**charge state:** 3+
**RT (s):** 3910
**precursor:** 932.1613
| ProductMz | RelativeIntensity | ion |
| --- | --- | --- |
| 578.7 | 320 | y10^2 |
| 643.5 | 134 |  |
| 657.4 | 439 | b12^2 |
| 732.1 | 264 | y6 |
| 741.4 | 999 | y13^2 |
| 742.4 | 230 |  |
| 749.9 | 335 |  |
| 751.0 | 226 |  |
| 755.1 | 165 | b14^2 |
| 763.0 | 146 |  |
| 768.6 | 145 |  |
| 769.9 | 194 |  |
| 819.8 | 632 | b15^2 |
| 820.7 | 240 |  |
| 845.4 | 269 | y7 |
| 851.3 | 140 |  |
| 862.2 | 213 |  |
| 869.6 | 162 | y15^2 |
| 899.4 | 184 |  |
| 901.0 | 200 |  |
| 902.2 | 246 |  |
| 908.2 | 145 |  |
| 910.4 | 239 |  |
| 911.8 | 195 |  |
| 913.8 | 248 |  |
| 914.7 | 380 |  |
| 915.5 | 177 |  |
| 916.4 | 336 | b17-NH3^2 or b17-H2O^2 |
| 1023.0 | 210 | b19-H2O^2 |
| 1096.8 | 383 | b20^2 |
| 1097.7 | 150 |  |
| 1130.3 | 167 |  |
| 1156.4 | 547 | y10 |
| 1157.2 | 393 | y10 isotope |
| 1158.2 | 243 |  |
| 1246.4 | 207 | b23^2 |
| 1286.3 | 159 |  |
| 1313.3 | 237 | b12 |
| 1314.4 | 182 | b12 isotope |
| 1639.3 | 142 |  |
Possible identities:
#1 VLAVLNQASC[+57.0215]KEPVEPLTIEEVAER, 90%
Mods: carbamidomethylation on C10 | Chemical formula: C121H204N32O41S | Bonds covered: 8 of 24

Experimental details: The enzyme used for digestion was trypsin. The data were collected using CID fragmentation. Low-resolution MS/MS; allow 0.5 m/z on fragment masses.